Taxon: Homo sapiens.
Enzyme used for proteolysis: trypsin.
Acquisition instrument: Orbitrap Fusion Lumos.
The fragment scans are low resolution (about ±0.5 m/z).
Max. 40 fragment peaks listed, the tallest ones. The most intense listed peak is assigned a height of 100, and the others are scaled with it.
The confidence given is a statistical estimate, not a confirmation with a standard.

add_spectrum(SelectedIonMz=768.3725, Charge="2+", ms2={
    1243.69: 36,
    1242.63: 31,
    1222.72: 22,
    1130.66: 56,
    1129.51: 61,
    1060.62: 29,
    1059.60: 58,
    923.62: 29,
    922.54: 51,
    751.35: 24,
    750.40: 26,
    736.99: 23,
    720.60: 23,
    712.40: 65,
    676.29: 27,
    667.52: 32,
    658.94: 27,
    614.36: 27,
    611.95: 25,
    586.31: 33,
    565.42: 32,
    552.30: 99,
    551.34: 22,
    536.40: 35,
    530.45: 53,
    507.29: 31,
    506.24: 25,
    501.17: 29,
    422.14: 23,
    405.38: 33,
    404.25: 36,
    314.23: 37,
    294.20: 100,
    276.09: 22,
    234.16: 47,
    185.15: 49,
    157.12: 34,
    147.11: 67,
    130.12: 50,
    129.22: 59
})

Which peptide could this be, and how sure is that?
LAEYHEQEEIFK (0.99)

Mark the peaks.
y1-H2O (129.22) | y1 (147.11) | a2 (157.12) | b2 (185.15) | y2-H2O (276.09) | y2 (294.20) | b3 (314.23) | y8²⁺ (530.45) | y4 (536.40) | b9²⁺ (565.42) | a5 (586.31) | y9²⁺ (611.95) | b5 (614.36) | y10²⁺ (676.29) | y7 (922.54) | y7+i (923.62) | y8 (1059.60) | y8+i (1060.62) | b9 (1129.51) | y9 (1222.72) | b10 (1242.63)

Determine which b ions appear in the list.
b2, b3, b5, b9 and b10.

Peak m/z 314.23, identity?
That's b3 at m/z 314.23, in other words the first 3 residues (LAE), charge 1+.

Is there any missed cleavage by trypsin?
Zero missed sites.